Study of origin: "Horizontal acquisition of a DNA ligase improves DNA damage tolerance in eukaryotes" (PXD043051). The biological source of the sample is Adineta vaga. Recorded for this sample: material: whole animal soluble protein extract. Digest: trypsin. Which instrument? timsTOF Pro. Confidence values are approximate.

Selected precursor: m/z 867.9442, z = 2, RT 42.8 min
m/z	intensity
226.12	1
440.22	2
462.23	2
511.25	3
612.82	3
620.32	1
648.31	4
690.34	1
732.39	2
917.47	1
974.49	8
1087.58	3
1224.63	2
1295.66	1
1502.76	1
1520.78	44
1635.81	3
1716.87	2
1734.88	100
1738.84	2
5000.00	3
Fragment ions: 226.12 (int PQ), 440.22 (b4+), 462.23 (y4+), 511.25 (b5+), 612.82 (y11++), 620.32 (a6+), 648.31 (b6+), 690.34 (y6+), 917.47 (y8+), 974.49 (y9+), 1087.58 (y10+), 1224.63 (y11+), 1295.66 (y12+), 1502.76 (y14-H2O+), 1520.78 (y14+), 1635.81 (y15+), 1734.88 (prec+)
Peptide matches:
1. VDPQAHIGQVLDESAR | 99%
Modifications: none
Observed mass: 1733.874 Da
Order not fixed by the main ion series: P3-Q4, Q9-V10, L11-D12, E13-R16